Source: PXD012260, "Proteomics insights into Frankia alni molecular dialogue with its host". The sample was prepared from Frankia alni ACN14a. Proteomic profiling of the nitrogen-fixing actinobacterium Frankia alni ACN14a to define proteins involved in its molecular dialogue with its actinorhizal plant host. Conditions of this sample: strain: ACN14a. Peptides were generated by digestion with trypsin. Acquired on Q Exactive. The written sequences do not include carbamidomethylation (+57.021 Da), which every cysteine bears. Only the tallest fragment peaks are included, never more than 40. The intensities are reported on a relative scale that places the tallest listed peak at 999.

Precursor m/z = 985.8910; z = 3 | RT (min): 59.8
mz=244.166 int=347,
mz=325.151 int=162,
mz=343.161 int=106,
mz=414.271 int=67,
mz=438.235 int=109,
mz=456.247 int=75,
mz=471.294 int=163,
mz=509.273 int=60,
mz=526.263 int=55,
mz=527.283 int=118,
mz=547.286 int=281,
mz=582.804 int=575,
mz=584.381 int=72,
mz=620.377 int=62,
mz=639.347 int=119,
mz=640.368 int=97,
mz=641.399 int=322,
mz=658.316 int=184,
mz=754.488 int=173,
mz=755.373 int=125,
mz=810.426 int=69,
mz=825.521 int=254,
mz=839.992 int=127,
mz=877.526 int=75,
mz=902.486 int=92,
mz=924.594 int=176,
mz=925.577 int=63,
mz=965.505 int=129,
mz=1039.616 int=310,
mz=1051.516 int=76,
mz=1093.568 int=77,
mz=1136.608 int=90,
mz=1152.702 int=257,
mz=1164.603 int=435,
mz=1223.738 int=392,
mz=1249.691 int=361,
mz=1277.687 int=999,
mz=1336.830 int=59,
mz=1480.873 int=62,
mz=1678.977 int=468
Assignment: LGDDTRPPIQAIPTGSIALDVALGIGGLPK - 99%
Mods: none; Elemental formula: C132H223N35O41; Precursor error: +2.4 ppm; Share of listed intensity explained: 91%; Backbone bonds with an ion: 19 of 29; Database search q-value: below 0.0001; Protein: Protein RecA (recA, Q0RDW5); Residues: 30-59; Species: Frankia alni; Measured neutral mass: 2954.651 Da
Peak labels: 244.166 [y2], 414.271 [y4], 471.294 [y5], 584.381 [y6], 641.399 [y7], 754.488 [y8], 825.521 [y9], 924.594 [y10], 1039.616 [y11], 1152.702 [y12], 1223.738 [y13], 1336.830 [y14], 1480.873 [y16], 1678.977 [y18], 839.992 [y18^2], 658.316 [b6], 755.373 [b7], 965.505 [b9], 1093.568 [b10], 547.286 [b10^2], 1164.603 [b11], 582.804 [b11^2], 1277.687 [b12], 639.347 [b12^2], 810.426 [b16^2], 902.486 [b18^2], 1136.608 [a11], 1249.691 [a12], 343.161 [int(PTGS)], 456.247 [int(PTGSI)], 527.283 [int(PTGSIA)], 620.377 [int(PPIQAI)]